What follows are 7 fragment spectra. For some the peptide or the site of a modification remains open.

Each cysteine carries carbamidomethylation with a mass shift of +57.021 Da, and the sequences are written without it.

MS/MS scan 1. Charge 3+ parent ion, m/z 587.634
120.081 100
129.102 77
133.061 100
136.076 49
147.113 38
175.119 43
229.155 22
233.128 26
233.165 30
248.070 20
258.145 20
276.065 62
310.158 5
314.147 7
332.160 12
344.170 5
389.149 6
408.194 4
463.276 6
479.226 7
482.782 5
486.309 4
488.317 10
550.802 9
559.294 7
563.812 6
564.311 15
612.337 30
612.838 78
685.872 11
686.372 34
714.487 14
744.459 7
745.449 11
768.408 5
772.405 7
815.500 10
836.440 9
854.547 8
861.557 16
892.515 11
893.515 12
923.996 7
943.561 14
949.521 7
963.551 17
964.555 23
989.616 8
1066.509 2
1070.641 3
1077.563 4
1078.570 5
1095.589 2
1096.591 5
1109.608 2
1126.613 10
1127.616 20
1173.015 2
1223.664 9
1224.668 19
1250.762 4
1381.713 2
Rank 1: DCIFPYAFKEVIEK selected as M+2 0.99
Theoretical neutral mass: 1757.8698 Da | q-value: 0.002
Assigned peaks: y1 (147.113) | y6 (745.449) | y7 (892.515) | y8 (963.551) | y9 (1126.613) | y9^2 (563.812) | y10 (1223.664) | y10^2 (612.337) | y11^2 (685.872) | b2 (276.065) | b3 (389.149) | y1-H2O (129.102) | y2-H2O (258.145) | a2 (248.070) | int. PYA (332.160) | int. FPY (408.194) | int. FPYA (479.226) | F immonium (120.081) | Y immonium (136.076) | y9^2 M+1 (564.311) | y10^2 M+1 (612.838) | y11^2 M+1 (686.372) | y7 M+1 (893.515) | y8 M+1 (964.555) | y9 M+1 (1127.616) | y10 M+1 (1224.668)

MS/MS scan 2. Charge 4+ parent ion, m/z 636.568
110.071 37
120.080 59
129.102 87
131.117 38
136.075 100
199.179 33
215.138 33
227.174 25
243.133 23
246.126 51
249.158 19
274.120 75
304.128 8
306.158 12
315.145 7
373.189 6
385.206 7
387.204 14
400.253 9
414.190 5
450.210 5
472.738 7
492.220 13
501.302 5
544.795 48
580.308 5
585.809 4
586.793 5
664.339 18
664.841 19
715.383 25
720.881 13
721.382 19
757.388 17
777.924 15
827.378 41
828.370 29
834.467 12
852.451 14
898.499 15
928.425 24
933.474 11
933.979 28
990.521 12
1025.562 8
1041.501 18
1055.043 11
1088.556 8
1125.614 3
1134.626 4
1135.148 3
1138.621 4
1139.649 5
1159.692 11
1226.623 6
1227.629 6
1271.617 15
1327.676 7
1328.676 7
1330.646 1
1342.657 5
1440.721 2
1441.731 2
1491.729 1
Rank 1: not identified

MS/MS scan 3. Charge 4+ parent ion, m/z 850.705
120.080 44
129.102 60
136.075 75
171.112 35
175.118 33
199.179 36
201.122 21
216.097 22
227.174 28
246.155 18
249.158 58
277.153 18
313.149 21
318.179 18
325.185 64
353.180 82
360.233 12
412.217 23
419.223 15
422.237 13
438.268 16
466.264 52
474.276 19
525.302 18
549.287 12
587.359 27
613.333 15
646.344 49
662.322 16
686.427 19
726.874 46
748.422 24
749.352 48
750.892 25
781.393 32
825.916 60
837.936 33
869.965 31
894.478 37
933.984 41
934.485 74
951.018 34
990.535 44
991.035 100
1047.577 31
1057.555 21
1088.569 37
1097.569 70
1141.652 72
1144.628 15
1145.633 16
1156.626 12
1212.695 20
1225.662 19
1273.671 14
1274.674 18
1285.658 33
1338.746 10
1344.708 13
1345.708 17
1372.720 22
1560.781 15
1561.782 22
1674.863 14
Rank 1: no reliable match

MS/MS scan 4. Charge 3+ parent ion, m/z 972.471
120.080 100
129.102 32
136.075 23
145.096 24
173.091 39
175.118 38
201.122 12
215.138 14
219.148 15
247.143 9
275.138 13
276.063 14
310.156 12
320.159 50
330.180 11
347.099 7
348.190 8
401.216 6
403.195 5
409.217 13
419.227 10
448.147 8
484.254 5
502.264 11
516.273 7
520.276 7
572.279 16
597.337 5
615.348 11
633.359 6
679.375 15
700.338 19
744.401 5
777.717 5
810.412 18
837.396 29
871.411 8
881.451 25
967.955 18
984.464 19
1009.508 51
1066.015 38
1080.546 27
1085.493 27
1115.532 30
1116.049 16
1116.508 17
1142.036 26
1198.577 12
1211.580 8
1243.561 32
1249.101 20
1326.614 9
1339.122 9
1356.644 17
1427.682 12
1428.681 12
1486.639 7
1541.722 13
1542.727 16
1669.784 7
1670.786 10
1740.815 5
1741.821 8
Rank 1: TAFVTLLN(+0.98)GEQAQNAIQMFHQYSFR 0.80 / TAFVTLLNGEQAQ(+0.98)NAIQMFHQYSFR 0.05
The peaks do not settle the modification site.
Assigned peaks (first sequence): y1 (175.118) | y3 (409.217) | y4 (572.279) | y5 (700.338) | y6 (837.396) | y7 (984.464) | y9 (1243.561) | y10 (1356.644) | y11 (1427.682) | y12 (1541.722) | y13 (1669.784) | y14 (1740.815) | y18^2 (1085.493) | y19^2 (1142.036) | y20^2 (1198.577) | y21^2 (1249.101) | b2 (173.091) | b3 (320.159) | b4 (419.227) | b5 (520.276) | b6 (633.359) | b4-H2O (401.216) | b5-H2O (502.264) | b6-H2O (615.348) | b15-NH3 (1542.727) | a2 (145.096) | int. VT (201.122) | int. TL (215.138) | int. FV-CO (219.148) | int. FV (247.143) | int. FVT-H2O (330.180) | int. FVT (348.190) | F immonium (120.080) | Y immonium (136.075) | y11 M+1 (1428.681) | y13 M+1 (1670.786) | y14 M+1 (1741.821)

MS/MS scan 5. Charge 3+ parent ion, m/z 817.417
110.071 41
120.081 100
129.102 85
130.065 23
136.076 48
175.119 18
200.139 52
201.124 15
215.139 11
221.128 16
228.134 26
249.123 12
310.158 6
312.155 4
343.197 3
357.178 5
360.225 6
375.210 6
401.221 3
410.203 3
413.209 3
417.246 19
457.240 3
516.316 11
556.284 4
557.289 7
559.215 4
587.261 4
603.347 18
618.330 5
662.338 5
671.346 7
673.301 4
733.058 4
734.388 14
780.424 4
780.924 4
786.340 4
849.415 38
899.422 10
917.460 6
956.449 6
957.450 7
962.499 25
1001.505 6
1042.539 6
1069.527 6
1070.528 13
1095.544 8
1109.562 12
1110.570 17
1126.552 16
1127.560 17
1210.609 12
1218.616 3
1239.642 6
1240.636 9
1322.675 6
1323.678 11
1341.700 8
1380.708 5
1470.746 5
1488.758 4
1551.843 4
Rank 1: NLEEYHLGIGITFIDMSVGNVK selected as M+1 0.99
Theoretical neutral mass: 2448.2359 Da | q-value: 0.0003
Assigned peaks: y3 (360.225) | y4 (417.246) | y5 (516.316) | y6 (603.347) | y7 (734.388) | y8 (849.415) | y9 (962.499) | y10 (1109.562) | y11 (1210.609) | y13 (1380.708) | b2 (228.134) | b3 (357.178) | b6 (786.340) | b7 (899.422) | b8 (956.449) | b9 (1069.527) | b10 (1126.552) | b11 (1239.642) | y1-H2O (129.102) | y3-NH3 (343.197) | b12-H2O (1322.675) | b12-NH3^2 (662.338) | b13-NH3 (1470.746) | a2 (200.139) | int. IT (215.139) | int. TF-CO (221.128) | int. TF (249.123) | int. EEYH (559.215) | H immonium (110.071) | F immonium (120.081) | Y immonium (136.076) | b8 M+1 (957.450) | b9 M+1 (1070.528) | y10 M+1 (1110.570) | b10 M+1 (1127.560) | b11 M+1 (1240.636) | b12-H2O M+1 (1323.678)

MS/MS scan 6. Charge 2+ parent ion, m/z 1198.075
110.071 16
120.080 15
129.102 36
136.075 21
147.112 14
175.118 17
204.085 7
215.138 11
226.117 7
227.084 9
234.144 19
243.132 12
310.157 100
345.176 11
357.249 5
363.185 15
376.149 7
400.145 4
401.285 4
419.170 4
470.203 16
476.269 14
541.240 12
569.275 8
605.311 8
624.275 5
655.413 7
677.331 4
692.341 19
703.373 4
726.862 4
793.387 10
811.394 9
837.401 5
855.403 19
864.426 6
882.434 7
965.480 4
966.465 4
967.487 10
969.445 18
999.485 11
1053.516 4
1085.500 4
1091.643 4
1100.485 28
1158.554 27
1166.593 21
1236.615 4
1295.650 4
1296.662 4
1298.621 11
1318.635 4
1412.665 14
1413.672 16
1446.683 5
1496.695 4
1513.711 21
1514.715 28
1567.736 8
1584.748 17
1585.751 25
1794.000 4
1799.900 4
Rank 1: ELVDK(+226.08)ATNVVMNYSEIESK 0.90
Theoretical neutral mass: 2394.1447 Da | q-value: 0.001
Assigned peaks: y1 (147.112) | y2 (234.144) | y3 (363.185) | y4 (476.269) | y5 (605.311) | y6 (692.341) | y7 (855.403) | y8 (969.445) | y9 (1100.485) | y11 (1298.621) | y12 (1412.665) | y13 (1513.711) | y14 (1584.748) | b2 (243.132) | b5 (811.394) | b6 (882.434) | b10 (1295.650) | y1-H2O (129.102) | y3-H2O (345.176) | y7-H2O (837.401) | y13-NH3 (1496.695) | b5-H2O (793.387) | b6-H2O (864.426) | b7-H2O (965.480) | a2 (215.138) | int. DK(+226.08) (470.203) | int. DK(+226.08)A (541.240) | int. VDK(+226.08) (569.275) | Y immonium (136.075) | b10 M+1 (1296.662) | y12 M+1 (1413.672) | y13 M+1 (1514.715) | y14 M+1 (1585.751)

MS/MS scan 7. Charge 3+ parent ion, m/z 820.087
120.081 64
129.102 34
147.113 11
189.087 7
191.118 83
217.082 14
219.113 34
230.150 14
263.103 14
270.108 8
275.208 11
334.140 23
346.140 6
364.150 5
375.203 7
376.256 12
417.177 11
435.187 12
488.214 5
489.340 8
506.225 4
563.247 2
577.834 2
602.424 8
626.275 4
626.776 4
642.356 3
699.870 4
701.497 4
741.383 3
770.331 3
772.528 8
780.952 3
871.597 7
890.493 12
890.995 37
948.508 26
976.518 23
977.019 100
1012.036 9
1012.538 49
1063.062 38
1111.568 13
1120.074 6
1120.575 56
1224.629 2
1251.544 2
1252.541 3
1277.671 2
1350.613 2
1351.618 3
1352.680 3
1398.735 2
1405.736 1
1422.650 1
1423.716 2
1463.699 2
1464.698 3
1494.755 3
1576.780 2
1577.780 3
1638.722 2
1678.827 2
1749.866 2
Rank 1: AFDTAGN(+0.98)GYCRSEGVVAVLLTKK selected as M+1 0.90
Theoretical neutral mass: 2456.2370 Da
Assigned peaks: y1 (147.113) | y2 (275.208) | y3 (376.256) | y4 (489.340) | y5 (602.424) | y6 (701.497) | y7 (772.528) | y8 (871.597) | y16^2 (890.493) | y18^2 (976.518) | y19^2 (1012.036) | y21^2 (1120.074) | b2 (219.113) | b3 (334.140) | b4 (435.187) | b5 (506.225) | b6 (563.247) | y1-H2O (129.102) | y21-NH3^2 (1111.568) | b4-H2O (417.177) | b5-H2O (488.214) | a2 (191.118) | int. DT-CO (189.087) | int. DT (217.082) | int. TK (230.150) | int. FD (263.103) | int. FDT-H2O (346.140) | int. FDT (364.150) | F immonium (120.081) | y16^2 M+1 (890.995) | y18^2 M+1 (977.019) | y19^2 M+1 (1012.538) | y21^2 M+1 (1120.575)

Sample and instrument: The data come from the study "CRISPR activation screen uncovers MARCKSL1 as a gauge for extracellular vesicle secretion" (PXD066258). This sample is of Homo sapiens origin. Protein cleavage by trypsin. The method of fragmentation was HCD.